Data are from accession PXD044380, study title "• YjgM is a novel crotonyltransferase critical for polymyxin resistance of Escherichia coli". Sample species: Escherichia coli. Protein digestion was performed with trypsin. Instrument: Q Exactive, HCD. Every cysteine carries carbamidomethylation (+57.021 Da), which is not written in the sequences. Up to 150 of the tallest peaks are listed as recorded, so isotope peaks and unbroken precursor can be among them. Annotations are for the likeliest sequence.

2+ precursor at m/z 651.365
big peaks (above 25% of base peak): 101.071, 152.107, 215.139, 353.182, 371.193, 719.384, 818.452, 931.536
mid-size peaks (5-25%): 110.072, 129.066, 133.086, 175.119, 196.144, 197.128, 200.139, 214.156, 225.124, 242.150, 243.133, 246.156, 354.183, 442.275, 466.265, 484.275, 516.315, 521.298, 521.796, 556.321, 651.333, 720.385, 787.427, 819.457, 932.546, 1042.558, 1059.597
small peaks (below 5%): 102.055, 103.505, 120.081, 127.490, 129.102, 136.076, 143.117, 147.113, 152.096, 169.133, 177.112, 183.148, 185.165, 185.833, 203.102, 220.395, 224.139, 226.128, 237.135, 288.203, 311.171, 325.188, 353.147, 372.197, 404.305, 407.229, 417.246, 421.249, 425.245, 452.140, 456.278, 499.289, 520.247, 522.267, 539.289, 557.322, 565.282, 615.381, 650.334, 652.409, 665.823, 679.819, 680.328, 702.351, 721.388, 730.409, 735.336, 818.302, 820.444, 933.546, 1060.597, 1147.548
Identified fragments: 175.119 is y1, 246.156 is y2, 442.275 is y3, 556.321 is y4, 719.384 is y5, 818.452 is y6, 931.536 is y7, 1059.597 is y8, 243.133 is b2, 371.193 is b3, 484.275 is b4, 539.289 is y4-NH3, 702.351 is y5-NH3, 225.124 is b2-H2O, 353.182 is b3-H2O, 102.055 is a1, 215.139 is a2, 456.278 is a4, 214.156 is int LQ-CO, 242.150 is int LQ, 311.171 is int NK(+68.03), 101.071 is Imm-Q, 136.076 is Imm-Y, 226.128 is b2-H2O isotope, 354.183 is b3-H2O isotope, 372.197 is b3 isotope, 557.322 is y4 isotope, 720.385 is y5 isotope, 721.388 is y5 2nd isotope, 819.457 is y6 isotope, 932.546 is y7 isotope, 933.546 is y7 2nd isotope, 1060.597 is y8 isotope
Top hit: ELQLVYNK(+68.03)AR
Posterior probability: 0.99
Mods: crotonylation on K8; Molecular formula: C59H96N16O17; Protein's organism: Escherichia coli; Observed mass: 1300.715 Da